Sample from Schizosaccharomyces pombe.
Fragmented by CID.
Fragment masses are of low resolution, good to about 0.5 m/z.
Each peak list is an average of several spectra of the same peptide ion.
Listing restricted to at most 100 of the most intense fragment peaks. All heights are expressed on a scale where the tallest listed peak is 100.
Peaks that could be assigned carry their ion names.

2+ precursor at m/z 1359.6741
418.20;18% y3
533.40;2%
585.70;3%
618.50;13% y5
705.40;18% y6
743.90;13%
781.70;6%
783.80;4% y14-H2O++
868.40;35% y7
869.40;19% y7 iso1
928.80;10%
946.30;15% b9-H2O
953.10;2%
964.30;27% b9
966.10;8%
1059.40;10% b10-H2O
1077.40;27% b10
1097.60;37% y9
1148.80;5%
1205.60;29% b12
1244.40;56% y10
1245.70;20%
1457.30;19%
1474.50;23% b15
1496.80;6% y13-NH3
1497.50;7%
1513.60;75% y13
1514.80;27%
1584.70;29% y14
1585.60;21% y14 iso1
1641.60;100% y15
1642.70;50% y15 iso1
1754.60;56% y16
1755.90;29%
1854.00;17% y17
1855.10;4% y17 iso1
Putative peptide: AVYESSDLVIGAGVLFNDYSTVGWR
Match confidence: very likely
Elemental formula: C124H184N30O39
Matched intensity: 82%
Taxon: Schizosaccharomyces pombe